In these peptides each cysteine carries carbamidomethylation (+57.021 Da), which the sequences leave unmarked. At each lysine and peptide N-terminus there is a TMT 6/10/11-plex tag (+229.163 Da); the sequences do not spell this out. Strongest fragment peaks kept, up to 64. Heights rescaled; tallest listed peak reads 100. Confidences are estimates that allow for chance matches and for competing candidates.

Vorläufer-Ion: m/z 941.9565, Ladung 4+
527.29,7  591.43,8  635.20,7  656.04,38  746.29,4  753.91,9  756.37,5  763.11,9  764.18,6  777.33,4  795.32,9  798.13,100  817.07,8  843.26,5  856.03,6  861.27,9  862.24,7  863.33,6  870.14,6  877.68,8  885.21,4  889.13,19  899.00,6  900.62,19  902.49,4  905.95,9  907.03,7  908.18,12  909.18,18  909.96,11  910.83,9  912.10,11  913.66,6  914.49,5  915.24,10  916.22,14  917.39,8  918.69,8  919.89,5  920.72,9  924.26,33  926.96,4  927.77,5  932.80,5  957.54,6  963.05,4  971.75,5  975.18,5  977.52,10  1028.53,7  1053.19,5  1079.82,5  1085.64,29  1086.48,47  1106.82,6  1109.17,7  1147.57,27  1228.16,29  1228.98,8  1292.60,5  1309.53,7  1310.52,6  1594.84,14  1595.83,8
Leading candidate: NPSCEVHQEPVTYTAIDPGLQDALHQCVNSR [0.90]
Modifications: only the fixed ones | Chemical formula: C156[13C]4H251N46[15N]O54S2 | Calculated monoisotopic mass: 3763.7885 Da | Precursor mass error: +2.2 ppm | Intensity explained: 45% | Backbone bonds with an ion: 9 of 30 | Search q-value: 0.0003 | Source protein: VWFA and cache domain-containing protein 1 (CACHD1, Q5VU97) | Residues: 993-1023 | Residues whose order the peaks leave open: N1-E5, Q8-E9, P10-A15, P18-H25, C27-R31
Peak assignments:
- 798.13: y(14)²⁺
- 1086.48: b(17)²⁺
- 656.04: b(9)²⁺
- 1228.16: y(22)²⁺
- 1594.84: y(14)
- 916.22: b(6)
- 912.10: y(16)²⁺
- 977.52: y(26)-H2O³⁺
- 753.91: b(11)²⁺ or y(20)³⁺
- 763.11: y(6)
- 817.07: b(5)
- 1595.83: y(14)+i
- 917.39: b(6)+i
- 527.29: b(7)²⁺
- 1028.53: b(16)²⁺
- 635.20: y(5)
- 971.75: b(15)²⁺
- 1053.19: b(7)

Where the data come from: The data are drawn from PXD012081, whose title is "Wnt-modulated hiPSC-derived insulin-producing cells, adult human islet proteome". The sample is from Homo sapiens. Sample details: run type: fraction series; material: hiPSC-derived pancreatic endocrine cells and adult pancreatic islets (mixed in TMT pool); extract: basic pH reversed-phase peptide fraction. Proteins were digested with trypsin. Data were collected with CID fragmentation on Orbitrap Fusion. Low-resolution MS/MS; allow 0.5 m/z on fragment masses.